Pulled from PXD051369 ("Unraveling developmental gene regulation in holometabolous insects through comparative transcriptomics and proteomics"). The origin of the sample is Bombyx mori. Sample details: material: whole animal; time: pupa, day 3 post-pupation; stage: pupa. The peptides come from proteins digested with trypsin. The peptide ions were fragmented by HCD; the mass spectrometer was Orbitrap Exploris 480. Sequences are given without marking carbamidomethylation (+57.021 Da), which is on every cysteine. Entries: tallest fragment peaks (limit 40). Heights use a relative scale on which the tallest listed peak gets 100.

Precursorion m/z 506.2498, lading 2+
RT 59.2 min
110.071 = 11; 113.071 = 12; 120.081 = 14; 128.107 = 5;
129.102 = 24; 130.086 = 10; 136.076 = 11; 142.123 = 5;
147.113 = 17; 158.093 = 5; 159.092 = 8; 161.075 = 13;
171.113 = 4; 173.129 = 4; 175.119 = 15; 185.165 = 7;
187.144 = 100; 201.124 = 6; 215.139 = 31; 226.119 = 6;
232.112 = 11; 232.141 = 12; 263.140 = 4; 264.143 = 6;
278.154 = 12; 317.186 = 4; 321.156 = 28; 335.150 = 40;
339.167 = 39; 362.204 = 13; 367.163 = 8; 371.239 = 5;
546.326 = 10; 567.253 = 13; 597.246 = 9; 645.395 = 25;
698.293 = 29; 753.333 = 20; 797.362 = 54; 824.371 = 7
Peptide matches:
#1 TIVTFDCR, probability 0.99
Modifications: only the fixed ones
Molecular formula: C43H70N12O14S
Calculated monoisotopic mass: 1010.4855 Da
Intensity explained: 47%
Bond coverage: 5 of 7
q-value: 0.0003
Residues the ladder does not order: T1-I2, F5-D6
Identified fragments: y(1) = 175.119, y(2) = 335.150, y(4) = 597.246, y(5) = 698.293, y(6) = 797.362, b(2) = 215.139, y(1)-NH3 = 158.093, a(2) = 187.144, internal VT-CO = 173.129, internal VT = 201.124, imm F = 120.081